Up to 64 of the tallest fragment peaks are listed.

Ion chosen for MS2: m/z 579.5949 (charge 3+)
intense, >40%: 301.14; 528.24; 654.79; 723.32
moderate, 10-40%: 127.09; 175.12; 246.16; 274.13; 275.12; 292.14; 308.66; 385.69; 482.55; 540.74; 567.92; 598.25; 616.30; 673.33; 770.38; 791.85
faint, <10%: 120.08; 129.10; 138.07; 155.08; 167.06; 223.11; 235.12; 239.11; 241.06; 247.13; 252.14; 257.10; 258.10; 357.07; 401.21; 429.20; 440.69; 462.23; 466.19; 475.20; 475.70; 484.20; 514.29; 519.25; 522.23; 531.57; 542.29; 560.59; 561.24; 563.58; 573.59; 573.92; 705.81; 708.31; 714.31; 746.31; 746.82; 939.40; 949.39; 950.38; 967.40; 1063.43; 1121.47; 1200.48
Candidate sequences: {"GPHHLDNSSPGPGSEAR + a sodium ion in place of a proton (+21.982 Da) (site open)": "90%"}
From protein: Ataxin-2-like protein (Atxn2l, Q7TQH0) | Protein positions: 381-397 | Taxon: Mus musculus
Annotation: 723.32 [y14(2+)]; 654.79 [y13(2+)]; 528.24 [y15(3+)]; 274.13 [b3-H2O]; 246.16 [y2]; 791.85 [y15(2+)]; 770.38 [y8]; 292.14 [b3]; 598.25 [y12(2+)]; 482.55 [y14(3+)]; 673.33 [y7]; 308.66 [y6(2+)]; 616.30 [y6]; 385.69 [y8(2+)]; 127.09 [a2]; 175.12 [y1]; 275.12 [internal HH]; 155.08 [b2]; 401.21 [a4]; 484.20 [b9(2+)]; 573.92 [p-NH3(3+)]; 519.25 [y5]; 967.40 [b9]; 714.31 [y14-H2O(2+)]; 560.59 [y16(3+)]; 573.59 [p-H2O(3+)]; 475.70 [b9-H2O(2+)+i]; 949.39 [b9-H2O]; 429.20 [b4]; 440.69 [b8(2+)]; 1121.47 [b11]; 475.20 [b9-H2O(2+)]; 223.11 [y4-NH3(2+)]; 561.24 [b11(2+)]; 746.31 [b15(2+)]; 542.29 [b5]; 462.23 [y4]; 247.13 [internal HH-CO]; 514.29 [a5]; 235.12 [internal PH]

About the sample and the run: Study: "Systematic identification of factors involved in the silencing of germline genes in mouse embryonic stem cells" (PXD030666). The sample was sourced from Mus musculus. Experimental condition: material: embryonic stem cells; genotype: Usp7 knockout; treatment: anti-USP7 immunoprecipitation; extract: USP7 immunoprecipitate. Proteins were cut into peptides with trypsin. Measured on Q Exactive Plus.